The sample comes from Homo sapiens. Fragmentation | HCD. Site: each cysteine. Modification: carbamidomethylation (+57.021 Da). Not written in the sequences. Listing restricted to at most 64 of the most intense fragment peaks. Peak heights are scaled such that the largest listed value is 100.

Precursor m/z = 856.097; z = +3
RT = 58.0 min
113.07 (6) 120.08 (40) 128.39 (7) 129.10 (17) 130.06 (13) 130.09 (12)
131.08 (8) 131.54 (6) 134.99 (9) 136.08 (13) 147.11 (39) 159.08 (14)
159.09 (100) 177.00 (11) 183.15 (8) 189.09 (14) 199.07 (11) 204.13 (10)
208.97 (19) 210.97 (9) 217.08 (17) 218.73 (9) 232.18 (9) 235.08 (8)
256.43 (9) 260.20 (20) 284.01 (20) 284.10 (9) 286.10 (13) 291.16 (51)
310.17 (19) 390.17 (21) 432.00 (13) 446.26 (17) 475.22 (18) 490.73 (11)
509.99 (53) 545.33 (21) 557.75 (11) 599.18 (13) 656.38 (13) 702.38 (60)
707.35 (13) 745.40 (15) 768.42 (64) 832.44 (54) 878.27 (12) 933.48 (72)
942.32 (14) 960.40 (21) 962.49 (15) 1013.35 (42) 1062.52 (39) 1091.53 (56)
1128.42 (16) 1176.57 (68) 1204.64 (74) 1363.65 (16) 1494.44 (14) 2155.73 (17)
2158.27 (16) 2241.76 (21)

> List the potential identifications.
KVVM(ox)DIPYELWNETSAEVADLK (almost certain)

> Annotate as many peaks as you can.
147.11 [y1+] | 260.20 [y2+] | 446.26 [y4+] | 545.33 [y5+] | 745.40 [y7+] | 832.44 [y8+] | 933.48 [y9+] | 1062.52 [y10+] | 1176.57 [y11+] | 702.38 [b6+] | 962.49 [b8+] | 1091.53 [b9+] | 129.10 [y1-H2O+] | 130.09 [y1-NH3+] | 189.09 [TS internal] | 390.17 [PYE internal] | 475.22 [VM(ox)DI internal] | 136.08 [Y immonium] | 159.09 [W immonium]

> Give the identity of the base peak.
The identity of the m/z 159.09 peak is W immonium: the immonium ion of tryptophan.

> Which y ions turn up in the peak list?
y1, y2, y4, y5, y7, y8, y9, y10 and y11.

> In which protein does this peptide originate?
Protein canopy homolog 3 (CNPY3, Q9BT09), residues 142 to 163.

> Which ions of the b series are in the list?
b6, b8 and b9.